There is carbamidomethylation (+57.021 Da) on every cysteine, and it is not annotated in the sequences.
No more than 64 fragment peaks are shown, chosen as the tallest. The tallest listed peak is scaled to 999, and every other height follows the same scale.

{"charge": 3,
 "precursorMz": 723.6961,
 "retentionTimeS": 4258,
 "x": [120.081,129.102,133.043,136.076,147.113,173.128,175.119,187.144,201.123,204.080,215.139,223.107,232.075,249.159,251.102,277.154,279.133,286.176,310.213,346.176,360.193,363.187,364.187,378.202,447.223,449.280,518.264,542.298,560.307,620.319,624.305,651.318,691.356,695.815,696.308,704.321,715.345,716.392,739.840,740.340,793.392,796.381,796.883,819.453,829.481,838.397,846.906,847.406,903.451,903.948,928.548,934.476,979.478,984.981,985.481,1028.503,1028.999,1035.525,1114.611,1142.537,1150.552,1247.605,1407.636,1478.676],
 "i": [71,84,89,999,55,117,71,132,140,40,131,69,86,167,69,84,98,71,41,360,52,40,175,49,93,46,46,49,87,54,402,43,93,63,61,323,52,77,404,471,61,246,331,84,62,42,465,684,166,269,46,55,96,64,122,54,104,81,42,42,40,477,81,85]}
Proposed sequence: LSYLTIACPDTDKACTIAR, probability 99%
Modifications: only the fixed ones
Calculated mass: 2168.0606 Da
Explained intensity: 84%
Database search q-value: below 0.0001
Observed mass: 2168.066 Da
Order taken from the database: C15-A18
Labelled peaks:
ion	m/z
y1	175.119
y5	620.319
y6	691.356
y7	819.453
y8	934.476
y9	1035.525
y9++	518.264
y10	1150.552
y11	1247.605
y11++	624.305
y12	1407.636
y12++	704.321
y13	1478.676
y13++	739.840
y14++	796.381
y15++	846.906
y16++	903.451
y17++	984.981
y18++	1028.503
b2	201.123
b3	364.187
y12-NH3++	695.815
y15-NH3++	838.397
b5-H2O	560.307
a2	173.128
int LT-CO	187.144
int AC-CO	204.080
int LT	215.139
int SY-CO	223.107
int AC	232.075
int YL-CO	249.159
int SY	251.102
int YL	277.154
int TIA	286.176
int YLT-H2O	360.193
int YLT	378.202
imm. C(cam)	133.043
imm. Y	136.076
y13++ 13C	740.340
y14++ 13C	796.883
y15++ 13C	847.406
y16++ 13C	903.948
y17++ 13C	985.481
y18++ 13C	1028.999
Likely also present: DAM[Oxidation]GEVIGANVVEK (2+), giving y1 147.113, y7 716.392, y8 829.481, y9 928.548, y11 1114.611

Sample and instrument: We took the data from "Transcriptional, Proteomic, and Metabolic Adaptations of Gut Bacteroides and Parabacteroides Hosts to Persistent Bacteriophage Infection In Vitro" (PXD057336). Digestion of the proteins employed trypsin. Tandem mass spectra were obtained on Orbitrap Exploris 480 by means of HCD fragmentation.